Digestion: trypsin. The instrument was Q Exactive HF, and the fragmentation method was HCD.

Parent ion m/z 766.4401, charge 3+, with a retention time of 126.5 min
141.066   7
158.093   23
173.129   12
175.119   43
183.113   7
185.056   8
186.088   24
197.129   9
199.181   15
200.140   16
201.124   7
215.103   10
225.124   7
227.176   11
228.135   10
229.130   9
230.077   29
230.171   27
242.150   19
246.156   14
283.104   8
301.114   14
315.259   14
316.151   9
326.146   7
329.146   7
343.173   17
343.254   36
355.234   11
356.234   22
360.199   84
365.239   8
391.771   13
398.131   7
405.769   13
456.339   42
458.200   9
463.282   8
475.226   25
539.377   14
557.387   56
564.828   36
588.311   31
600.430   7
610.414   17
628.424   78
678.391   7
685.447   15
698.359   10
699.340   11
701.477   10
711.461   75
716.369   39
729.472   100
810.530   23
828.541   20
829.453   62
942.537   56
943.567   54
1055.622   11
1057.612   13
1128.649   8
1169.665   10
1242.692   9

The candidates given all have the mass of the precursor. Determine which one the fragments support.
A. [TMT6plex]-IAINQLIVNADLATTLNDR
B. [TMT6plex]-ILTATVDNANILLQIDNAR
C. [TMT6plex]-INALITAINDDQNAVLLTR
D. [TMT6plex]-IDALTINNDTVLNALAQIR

Answer: B
Looking at matched b and y ions, we get 2 for A, 20 for B, 2 for C and 2 for D.

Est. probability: 99%
Ion assignments:
158.093: y1-NH3
173.129: internal-TV-CO
175.119: y1
183.113: internal-TV-H2O
186.088: internal-NA
199.181: internal-IL-CO
200.140: internal-NI-CO
201.124: internal-TV
215.103: internal-VD
227.176: internal-IL
228.135: internal-NI
229.130: y2-NH3
230.077: internal-DN
230.171: tag ion
242.150: internal-LQ
246.156: y2
301.114: internal-DNA
315.259: a1
316.151: internal-TVD
329.146: internal-VDN
343.173: y3-NH3
343.254: b1
355.234: internal-LLQ
360.199: y3
456.339: b2
458.200: y4-NH3
475.226: y4
539.377: b3-H2O
557.387: b3
588.311: y5
600.430: a4
610.414: b4-H2O
628.424: b4
698.359: y6-H2O
699.340: y6-NH3
701.477: a5
711.461: b5-H2O
716.369: y6
729.472: b5
810.530: b6-H2O
828.541: b6
829.453: y7
942.537: y8
943.567: b7
1055.622: y9
1057.612: b8
1128.649: b9
1169.665: y10
1242.692: b10